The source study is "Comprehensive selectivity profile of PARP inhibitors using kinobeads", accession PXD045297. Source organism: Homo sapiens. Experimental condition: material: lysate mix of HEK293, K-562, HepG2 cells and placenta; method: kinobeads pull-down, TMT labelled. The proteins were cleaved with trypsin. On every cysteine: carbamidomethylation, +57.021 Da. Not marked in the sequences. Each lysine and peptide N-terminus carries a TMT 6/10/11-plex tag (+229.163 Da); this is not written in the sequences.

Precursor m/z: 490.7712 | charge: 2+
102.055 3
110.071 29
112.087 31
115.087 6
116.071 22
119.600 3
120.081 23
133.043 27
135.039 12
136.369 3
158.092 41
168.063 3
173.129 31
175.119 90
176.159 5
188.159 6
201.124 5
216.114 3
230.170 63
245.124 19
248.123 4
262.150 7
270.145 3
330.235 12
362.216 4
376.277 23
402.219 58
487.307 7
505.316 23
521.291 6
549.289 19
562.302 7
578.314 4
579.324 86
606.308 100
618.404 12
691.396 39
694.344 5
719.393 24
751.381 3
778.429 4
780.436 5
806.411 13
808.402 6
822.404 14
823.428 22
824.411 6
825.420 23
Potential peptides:
1. GDFGLSR - confident
Modifications: only the fixed ones; Molecular formula: C40[13C]4H70N11[15N]O13; Mass error: -1.2 ppm; Backbone bonds with an ion: 6 of 6; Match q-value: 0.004; Cleavage: one end was not made by the enzyme; Residues whose order the peaks leave open: none
Fragment assignments:
m/z 112.087: imm. R-NH3
m/z 120.081: imm. F
m/z 158.092: y1-NH3
m/z 173.129: LS-CO internal
m/z 175.119: y1
m/z 201.124: LS internal
m/z 230.170: cleaved tag
m/z 245.124: y2-NH3
m/z 262.150: y2
m/z 402.219: b2
m/z 521.291: a3
m/z 549.289: b3
m/z 562.302: y5-NH3
m/z 578.314: a4
m/z 579.324: y5
m/z 606.308: b4
m/z 691.396: a5
m/z 694.344: y6
m/z 719.393: b5